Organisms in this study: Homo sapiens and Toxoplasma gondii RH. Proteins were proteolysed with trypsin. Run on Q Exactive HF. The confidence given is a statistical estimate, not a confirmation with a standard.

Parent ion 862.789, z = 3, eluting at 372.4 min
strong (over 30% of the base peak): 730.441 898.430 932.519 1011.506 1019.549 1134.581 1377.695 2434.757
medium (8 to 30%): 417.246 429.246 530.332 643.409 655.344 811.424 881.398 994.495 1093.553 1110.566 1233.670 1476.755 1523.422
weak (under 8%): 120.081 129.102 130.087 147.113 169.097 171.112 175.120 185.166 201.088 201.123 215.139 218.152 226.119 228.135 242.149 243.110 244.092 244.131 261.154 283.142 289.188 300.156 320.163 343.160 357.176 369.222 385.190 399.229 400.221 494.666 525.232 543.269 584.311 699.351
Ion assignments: 147.113 is y1; 218.152 is y2; 289.188 is y3; 417.246 is y4; 530.332 is y5; 643.409 is y6; 730.441 is y7; 932.519 is y9; 1019.549 is y10; 1134.581 is y11; 1233.670 is y12; 1377.695 is y14; 1476.755 is y15; 201.088 is b2; 300.156 is b3; 655.344 is b6; 898.430 is b9; 1011.506 is b10; 1110.566 is b11; 129.102 is y1-H2O; 130.087 is y1-NH3; 201.123 is y2-NH3; 400.221 is y4-NH3; 525.232 is b5-NH3; 881.398 is b9-NH3; 994.495 is b10-NH3; 1093.553 is b11-NH3; 171.112 is int LG; 226.119 is int VSG-H2O; 228.135 is int VQ; 242.149 is int IQ; 243.110 is int QN; 244.092 is int GGE; 244.131 is int VSG; 357.176 is int EVQ
Assignment: AEVQNLGGELVVSGVDSAMSLIQAAK 99%
Molecular formula: C110H188N30O39S
Monoisotopic mass: 2585.3371 Da
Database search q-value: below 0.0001
Taxon: Homo sapiens
Precursor neutral mass: 2585.345 Da
Order taken from the database: A1-E2, Q4-L6, G7-E9, S13-G14, A18-M19